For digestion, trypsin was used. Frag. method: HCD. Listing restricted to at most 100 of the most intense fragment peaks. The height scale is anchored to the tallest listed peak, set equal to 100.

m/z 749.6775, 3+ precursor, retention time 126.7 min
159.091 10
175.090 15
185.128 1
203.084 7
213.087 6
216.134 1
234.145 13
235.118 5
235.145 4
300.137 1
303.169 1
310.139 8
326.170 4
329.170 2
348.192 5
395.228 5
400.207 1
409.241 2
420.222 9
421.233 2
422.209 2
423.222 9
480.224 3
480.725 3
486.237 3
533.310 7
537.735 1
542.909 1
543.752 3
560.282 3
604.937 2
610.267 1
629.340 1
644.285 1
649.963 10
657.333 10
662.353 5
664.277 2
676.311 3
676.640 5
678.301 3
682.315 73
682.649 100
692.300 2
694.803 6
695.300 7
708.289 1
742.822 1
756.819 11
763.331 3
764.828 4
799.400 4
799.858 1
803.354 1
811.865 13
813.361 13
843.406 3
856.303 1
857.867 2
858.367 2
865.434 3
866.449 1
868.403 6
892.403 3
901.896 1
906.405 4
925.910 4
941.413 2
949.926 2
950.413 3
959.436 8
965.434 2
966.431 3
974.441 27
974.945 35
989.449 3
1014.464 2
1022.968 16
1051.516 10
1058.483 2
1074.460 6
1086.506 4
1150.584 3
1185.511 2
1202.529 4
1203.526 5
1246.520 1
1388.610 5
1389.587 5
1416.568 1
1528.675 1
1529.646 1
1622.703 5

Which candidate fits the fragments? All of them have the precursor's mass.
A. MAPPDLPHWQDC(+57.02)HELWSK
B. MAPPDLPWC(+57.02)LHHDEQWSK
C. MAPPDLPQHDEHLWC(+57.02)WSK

A.

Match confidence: 99%
Annotation:
159.091  W immonium
175.090  a2
203.084  b2
216.134  y2-H2O
234.145  y2
300.137  b3
310.139  internal-PPD
326.170  internal-PDL
400.207  y6++
420.222  y3
423.222  internal-PPDL
480.224  y7++
480.725  y7++ isotope
533.310  y4
537.735  y8++
560.282  internal-PDLPH
649.963  y15+++
657.333  internal-PPDLPH
662.353  y5
664.277  internal-PHWQD
682.315  y16+++
682.649  y16+++ isotope
694.803  y10++
695.300  y10++ isotope
763.331  y11++
799.400  y6
803.354  y12-NH3++
811.865  y12++
857.867  b14++
858.367  b14++ isotope
868.403  y13++
925.910  y14++
941.413  y7-H2O
959.436  y7
965.434  y15-H2O++
974.441  y15++
974.945  y15++ isotope
1014.464  y16-NH3++
1022.968  y16++
1058.483  y17++
1074.460  y8
1185.511  y9-NH3
1202.529  y9
1203.526  y9 isotope
1388.610  y10
1622.703  y12